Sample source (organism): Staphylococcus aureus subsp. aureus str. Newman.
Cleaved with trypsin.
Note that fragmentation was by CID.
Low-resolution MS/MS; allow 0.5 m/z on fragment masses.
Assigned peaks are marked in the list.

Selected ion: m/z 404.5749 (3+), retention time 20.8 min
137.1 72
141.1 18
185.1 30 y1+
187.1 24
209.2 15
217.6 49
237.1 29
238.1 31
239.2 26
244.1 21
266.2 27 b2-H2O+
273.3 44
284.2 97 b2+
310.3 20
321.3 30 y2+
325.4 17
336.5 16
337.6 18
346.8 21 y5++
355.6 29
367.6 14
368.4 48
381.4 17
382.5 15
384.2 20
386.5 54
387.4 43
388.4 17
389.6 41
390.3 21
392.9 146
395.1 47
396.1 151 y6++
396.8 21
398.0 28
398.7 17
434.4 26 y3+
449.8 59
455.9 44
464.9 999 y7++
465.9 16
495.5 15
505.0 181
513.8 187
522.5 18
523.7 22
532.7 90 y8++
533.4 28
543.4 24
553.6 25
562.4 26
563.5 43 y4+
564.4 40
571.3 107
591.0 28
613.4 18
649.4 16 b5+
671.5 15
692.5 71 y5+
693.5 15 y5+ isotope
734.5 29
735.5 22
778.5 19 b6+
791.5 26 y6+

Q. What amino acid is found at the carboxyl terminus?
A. Arginine (R).

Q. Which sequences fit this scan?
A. FK(+8.01)HVEELK(+8.01)R(+10.01) (0.99)

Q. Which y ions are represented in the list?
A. y1, y2, y3, y4, y5, y6, y7 and y8.